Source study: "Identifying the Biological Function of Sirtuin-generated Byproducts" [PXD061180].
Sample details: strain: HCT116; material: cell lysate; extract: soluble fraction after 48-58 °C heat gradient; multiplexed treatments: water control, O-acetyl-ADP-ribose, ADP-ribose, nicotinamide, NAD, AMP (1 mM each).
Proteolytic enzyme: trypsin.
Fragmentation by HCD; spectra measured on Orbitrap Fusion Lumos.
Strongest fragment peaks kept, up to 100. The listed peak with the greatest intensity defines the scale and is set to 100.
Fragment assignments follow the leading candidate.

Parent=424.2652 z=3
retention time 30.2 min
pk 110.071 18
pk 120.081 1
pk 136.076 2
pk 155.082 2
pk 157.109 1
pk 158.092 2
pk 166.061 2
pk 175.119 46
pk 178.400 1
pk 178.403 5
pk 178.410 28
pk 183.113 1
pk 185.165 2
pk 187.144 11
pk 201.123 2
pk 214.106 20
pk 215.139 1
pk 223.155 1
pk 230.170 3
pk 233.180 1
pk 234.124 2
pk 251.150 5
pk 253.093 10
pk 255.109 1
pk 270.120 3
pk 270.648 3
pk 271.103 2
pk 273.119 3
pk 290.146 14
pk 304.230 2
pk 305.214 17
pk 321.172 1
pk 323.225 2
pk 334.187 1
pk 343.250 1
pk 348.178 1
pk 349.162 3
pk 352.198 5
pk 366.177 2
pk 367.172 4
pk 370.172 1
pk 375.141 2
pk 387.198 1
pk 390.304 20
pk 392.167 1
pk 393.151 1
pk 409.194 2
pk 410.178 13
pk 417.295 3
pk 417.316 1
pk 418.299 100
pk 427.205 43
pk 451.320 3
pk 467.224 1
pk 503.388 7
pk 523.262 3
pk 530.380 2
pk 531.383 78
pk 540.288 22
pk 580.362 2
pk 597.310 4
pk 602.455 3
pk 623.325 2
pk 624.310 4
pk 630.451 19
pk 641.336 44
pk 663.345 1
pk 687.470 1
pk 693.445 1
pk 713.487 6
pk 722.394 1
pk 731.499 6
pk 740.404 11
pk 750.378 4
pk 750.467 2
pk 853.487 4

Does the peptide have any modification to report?
Yes. Reportable: a TMTpro tag on the N-terminus.

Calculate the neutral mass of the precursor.
Applying (m/z − 1.00728) × 3 yields 1269.774 Da.

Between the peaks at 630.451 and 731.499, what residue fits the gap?
Spacing 101.048 -> threonine (T), residue mass 101.048.

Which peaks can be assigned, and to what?
m/z 175.119: y1
m/z 290.146: y2
m/z 427.205: y3
m/z 214.106: y3++
m/z 540.288: y4
m/z 270.648: y4++
m/z 641.336: y5
m/z 321.172: y5++
m/z 740.404: y6
m/z 853.487: y7
m/z 418.299: b1
m/z 531.383: b2
m/z 630.451: b3
m/z 731.499: b4
m/z 157.109: y1-H2O
m/z 158.092: y1-NH3
m/z 273.119: y2-NH3
m/z 409.194: y3-H2O
m/z 410.178: y3-NH3
m/z 523.262: y4-NH3
m/z 623.325: y5-H2O
m/z 624.310: y5-NH3
m/z 722.394: y6-H2O
m/z 713.487: b4-H2O
m/z 390.304: a1
m/z 503.388: a2
m/z 602.455: a3
m/z 183.113: VT-H2O internal
m/z 187.144: TI-CO internal
m/z 201.123: VT internal
m/z 215.139: TI internal
m/z 223.155: IH-CO internal
m/z 251.150: IH internal
m/z 253.093: HD internal
m/z 334.187: TIH-H2O internal
m/z 352.198: TIH internal
m/z 366.177: IHD internal
m/z 467.224: TIHD internal
m/z 110.071: H immonium
m/z 305.214: tag ion

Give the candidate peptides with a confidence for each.
(tmtpro)-LLVTIHDR 99%

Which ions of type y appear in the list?
y1, y2, y3, y4, y5, y6 and y7.

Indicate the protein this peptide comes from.
Integrin beta-5 (ITGB5, P18084), residues 744 to 751.

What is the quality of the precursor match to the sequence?
A theoretical m/z of 424.2649 puts the error at +0.6 ppm.

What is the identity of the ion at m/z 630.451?
You are looking at b3 at m/z 630.451, which corresponds to the first 3 residues (LLV), charge 1+.